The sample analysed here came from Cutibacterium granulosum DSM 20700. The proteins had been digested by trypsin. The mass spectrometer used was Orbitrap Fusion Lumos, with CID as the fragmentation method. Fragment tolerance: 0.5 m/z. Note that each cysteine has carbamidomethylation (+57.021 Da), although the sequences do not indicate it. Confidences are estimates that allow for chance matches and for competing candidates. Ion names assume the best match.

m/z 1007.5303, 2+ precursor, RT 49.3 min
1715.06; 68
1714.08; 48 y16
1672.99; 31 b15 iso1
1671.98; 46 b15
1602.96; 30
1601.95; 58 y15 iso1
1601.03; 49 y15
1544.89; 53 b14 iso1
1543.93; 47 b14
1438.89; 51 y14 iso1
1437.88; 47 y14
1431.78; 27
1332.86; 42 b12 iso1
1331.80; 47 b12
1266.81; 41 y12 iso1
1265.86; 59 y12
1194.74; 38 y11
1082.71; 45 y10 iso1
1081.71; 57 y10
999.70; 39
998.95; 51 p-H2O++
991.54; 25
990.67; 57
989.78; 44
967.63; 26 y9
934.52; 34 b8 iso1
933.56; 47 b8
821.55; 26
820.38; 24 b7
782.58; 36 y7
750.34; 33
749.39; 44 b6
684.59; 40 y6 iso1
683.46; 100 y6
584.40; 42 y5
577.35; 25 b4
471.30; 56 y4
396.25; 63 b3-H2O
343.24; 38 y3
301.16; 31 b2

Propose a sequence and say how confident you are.
HYLYGDAINNAVVIQPAR
Conf.: 99%

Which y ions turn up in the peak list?
y3, y4, y5, y6, y7, y9, y10, y11, y12, y14, y15 and y16.

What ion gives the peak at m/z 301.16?
The signal at m/z 301.16 is annotated b2: the first 2 residues (HY), charge 1+.

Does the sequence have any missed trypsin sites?
Missed sites: 0.

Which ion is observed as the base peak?
Identity of m/z 683.46: y6 - the last 6 residues (VIQPAR), charge 1+.